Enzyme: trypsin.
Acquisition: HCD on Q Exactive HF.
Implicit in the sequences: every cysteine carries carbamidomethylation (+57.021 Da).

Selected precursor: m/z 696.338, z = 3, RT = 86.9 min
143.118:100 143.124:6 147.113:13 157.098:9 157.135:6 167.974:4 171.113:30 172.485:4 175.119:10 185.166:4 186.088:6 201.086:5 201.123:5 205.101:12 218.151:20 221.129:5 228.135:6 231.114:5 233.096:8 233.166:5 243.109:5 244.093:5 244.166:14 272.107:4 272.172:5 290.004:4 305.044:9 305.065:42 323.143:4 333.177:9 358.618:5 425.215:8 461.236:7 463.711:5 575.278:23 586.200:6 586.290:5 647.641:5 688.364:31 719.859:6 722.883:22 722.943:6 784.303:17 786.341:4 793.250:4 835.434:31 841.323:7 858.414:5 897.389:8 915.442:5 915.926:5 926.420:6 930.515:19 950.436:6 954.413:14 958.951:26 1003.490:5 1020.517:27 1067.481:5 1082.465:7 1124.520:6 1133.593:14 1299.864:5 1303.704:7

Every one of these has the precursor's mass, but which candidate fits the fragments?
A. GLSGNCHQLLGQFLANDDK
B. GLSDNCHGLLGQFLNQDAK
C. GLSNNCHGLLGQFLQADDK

GLSDNCHGLLGQFLNQDAK, candidate B.

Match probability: 99%
Matched peaks:
mz,ion
143.118,a2
835.434,y7
688.364,y6
171.113,b2
1020.517,y9
958.951,y17++
575.278,y5
218.151,y2
784.303,b7
954.413,b9
1133.593,y10
147.113,y1
333.177,y3
1303.704,y12
461.236,y4
841.323,b8
1124.520,b11
228.135,int(LN)
926.420,b17-H2O++
950.436,y17-NH3++
186.088,int(GQ)
1003.490,y9-NH3
201.123,y2-NH3
243.109,int(NQ)
244.093,int(QD)
915.442,y16++